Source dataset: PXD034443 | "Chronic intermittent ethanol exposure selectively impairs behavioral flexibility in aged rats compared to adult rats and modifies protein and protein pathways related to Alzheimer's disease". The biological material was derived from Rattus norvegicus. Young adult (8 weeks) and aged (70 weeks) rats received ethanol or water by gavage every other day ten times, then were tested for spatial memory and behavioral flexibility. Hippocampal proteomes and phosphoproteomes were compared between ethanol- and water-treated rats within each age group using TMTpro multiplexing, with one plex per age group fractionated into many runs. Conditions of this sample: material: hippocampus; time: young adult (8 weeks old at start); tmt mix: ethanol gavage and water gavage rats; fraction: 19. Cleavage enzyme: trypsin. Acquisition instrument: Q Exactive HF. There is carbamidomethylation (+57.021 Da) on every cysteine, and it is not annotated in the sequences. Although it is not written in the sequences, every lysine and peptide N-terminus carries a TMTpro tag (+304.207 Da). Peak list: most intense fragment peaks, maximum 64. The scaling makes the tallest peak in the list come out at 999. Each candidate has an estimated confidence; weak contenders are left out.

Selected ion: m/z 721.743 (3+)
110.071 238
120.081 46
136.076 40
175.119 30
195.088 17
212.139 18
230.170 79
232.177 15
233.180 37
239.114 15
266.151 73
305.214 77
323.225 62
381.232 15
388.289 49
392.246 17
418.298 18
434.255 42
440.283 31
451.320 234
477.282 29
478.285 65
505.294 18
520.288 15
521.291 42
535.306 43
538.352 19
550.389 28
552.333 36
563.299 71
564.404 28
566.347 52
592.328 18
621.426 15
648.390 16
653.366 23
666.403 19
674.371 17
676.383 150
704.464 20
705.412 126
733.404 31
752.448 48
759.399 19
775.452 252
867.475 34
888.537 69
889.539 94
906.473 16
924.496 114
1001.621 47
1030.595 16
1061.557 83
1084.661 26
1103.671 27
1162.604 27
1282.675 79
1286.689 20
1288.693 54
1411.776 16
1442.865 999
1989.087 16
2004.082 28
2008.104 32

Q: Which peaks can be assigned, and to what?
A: 110.071 imm H, 305.214 whole tag, 434.255 b1, 451.320 y1, 535.306 a2, 563.299 b2, 566.347 y2, 648.390 a3, 676.383 b3, 752.448 y4, 775.452 b4, 867.475 y5, 888.537 b5, 924.496 y6, 1001.621 b6, 1061.557 y7, 1084.661 b7-H2O, 1162.604 y8, 1411.776 b10

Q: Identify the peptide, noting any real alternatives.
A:
  EEIVLLTHGDSVDK (prob. 0.99)